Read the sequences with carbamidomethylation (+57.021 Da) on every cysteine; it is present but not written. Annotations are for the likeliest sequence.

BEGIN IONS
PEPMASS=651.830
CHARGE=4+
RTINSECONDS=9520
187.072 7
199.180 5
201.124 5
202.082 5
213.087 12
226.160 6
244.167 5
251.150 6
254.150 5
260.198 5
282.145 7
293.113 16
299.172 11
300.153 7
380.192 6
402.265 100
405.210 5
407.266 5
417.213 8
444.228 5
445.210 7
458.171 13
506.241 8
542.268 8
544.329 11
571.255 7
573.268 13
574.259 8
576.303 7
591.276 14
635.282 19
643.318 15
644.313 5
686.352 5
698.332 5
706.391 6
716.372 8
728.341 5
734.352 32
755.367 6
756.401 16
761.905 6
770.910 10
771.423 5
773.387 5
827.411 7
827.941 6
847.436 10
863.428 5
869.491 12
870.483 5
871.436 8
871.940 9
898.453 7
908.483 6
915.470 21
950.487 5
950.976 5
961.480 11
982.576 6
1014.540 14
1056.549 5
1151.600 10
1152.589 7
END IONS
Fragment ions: 260.20 is y2, 407.27 is y3, 544.33 is y4, 716.37 is y6, 282.15 is y7+++, 915.47 is y8, 1014.54 is y9, 1151.60 is y10, 576.30 is y10++, 770.91 is y13++, 871.44 is y15++, 299.17 is b3, 591.28 is b5, 827.41 is y7-NH3, 898.45 is y8-NH3, 761.91 is y13-H2O++, 444.23 is b4-H2O, 445.21 is b4-NH3, 573.27 is b5-H2O, 574.26 is b5-NH3, 686.35 is b6-H2O, 773.39 is b7-H2O, 380.19 is internal ELH, 871.94 is y15++ 13C
Assignment: QGLYELSASNFELHVAQGDHFIK selected as M+1
Estimated confidence: 0.90
Lower-ranked matches: -
PTMs: none
Chemical formula: C118H175N31O36
Monoisotopic mass: 2602.2816 Da
Intensity explained: 33%
Protein's organism: Homo sapiens
Neutral mass: 2603.291 Da (M+1 peak)
Stretches of unproven order: Q1-L3, Y4-E5, L6-A8, S9-N10, F11-L13, G18-D19, I22-K23
Probable co-eluting peptide: EGLIQWDKLLLTHTER/3 at m/z 651.36, with 187.07 is b2, 405.21 is y3, 542.27 is y4, 643.32 is y5, 756.40 is y6, 869.49 is y7, 982.58 is y8

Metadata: The sample under study is from Homo sapiens. Sample details: material: colon mucosa biopsy (sigmoid); clinical group: ulcerative colitis (non-inflamed tissue); method: nanoLC C18, Q Exactive Plus, positive DDA, label-free. Enzymatic digestion was performed using trypsin. MS/MS fragmentation: HCD.